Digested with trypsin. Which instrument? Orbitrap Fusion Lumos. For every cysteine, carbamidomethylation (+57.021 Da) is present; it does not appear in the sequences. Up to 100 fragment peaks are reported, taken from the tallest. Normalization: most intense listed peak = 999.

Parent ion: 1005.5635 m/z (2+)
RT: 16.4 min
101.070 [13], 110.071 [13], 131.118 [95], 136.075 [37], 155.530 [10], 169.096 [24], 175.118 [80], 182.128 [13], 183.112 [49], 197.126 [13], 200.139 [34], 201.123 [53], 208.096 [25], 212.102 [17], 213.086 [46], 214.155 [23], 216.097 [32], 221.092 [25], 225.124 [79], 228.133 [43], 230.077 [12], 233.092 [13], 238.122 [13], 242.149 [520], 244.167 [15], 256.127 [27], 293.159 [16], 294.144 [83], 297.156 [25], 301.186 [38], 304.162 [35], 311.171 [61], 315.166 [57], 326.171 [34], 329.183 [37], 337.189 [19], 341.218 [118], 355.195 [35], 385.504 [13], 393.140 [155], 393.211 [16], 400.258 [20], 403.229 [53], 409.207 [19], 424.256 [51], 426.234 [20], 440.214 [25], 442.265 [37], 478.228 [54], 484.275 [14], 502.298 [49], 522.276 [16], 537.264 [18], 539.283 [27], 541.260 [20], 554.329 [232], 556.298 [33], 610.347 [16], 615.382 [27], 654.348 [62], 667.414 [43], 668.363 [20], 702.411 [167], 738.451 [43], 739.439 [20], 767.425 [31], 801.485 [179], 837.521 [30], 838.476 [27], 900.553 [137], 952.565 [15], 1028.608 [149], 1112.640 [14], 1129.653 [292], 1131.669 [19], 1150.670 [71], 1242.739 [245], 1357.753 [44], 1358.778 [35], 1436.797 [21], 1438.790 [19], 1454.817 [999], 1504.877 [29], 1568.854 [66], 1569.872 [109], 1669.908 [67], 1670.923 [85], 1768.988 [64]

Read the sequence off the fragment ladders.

For the precursor at m/z 1005.5635 in charge state 2+, the neutral mass is 2009.112 Da.

y-ion ladder, read starting at the C-terminus, from H2O plus a proton (19.018):
y1 175.118: +156.100 = R
y2 304.162: +129.044 = E
y3 403.229: +99.067 = V
y4 502.298: +99.069 = V
y5 615.382: +113.084 = L/I
y6 702.411: +87.029 = S
y7 801.485: +99.074 = V
y8 900.553: +99.068 = V
y9 1028.608: +128.055 = Q
y10 1129.653: +101.045 = T
y11 1242.739: +113.086 = L/I
y12 1357.753: +115.014 = D
y13 1454.817: +97.064 = P
y14 1568.854: +114.037 = N
y15 1669.908: +101.054 = T
y16 1768.988: +99.080 = V
Last y ion to whole peptide (MH+): 241.13 = possibly L/I + Q (order not shown)

Here is the b series, read from the N-terminus and starting from a proton (1.007):
b2 242.149: +241.142 = possibly L/I + Q (order not shown)
b3 341.218: +99.069 = V
b4 442.265: +101.047 = T

These singly charged ions give only part of the sequence: [241.142]VTNPDLTQVVSLVVER. L = Leu or Ile.

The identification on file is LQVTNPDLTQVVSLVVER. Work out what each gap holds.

241.142: LQ, 241.143 by calculation
Its calculated mass is 2009.116 Da, and the precursor gives 2009.112.

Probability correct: 0.99
Explained peaks: [(101.070, "imm. Q"), (175.118, "y1"), (183.112, "int(VT-H2O)"), (200.139, "int(QV-CO)"), (201.123, "int(VT)"), (212.102, "int(NP)"), (213.086, "int(PD)"), (214.155, "a2"), (216.097, "int(TN)"), (225.124, "b2-NH3"), (228.133, "int(QV)"), (242.149, "b2"), (297.156, "int(VTN-H2O)"), (304.162, "y2"), (311.171, "int(QVT-H2O)"), (315.166, "int(VTN)"), (326.171, "int(PDL)"), (329.183, "int(QVT)"), (341.218, "b3"), (403.229, "y3"), (424.256, "b4-H2O"), (440.214, "int(NPDL)"), (442.265, "b4"), (502.298, "y4"), (539.283, "b5-NH3"), (615.382, "y5"), (654.348, "int(PDLTQV)"), (702.411, "y6"), (801.485, "y7"), (900.553, "y8"), (1028.608, "y9"), (1112.640, "y10-NH3"), (1129.653, "y10"), (1242.739, "y11"), (1357.753, "y12"), (1436.797, "y13-H2O"), (1454.817, "y13"), (1568.854, "y14"), (1669.908, "y15"), (1670.923, "y15 isotope"), (1768.988, "y16")]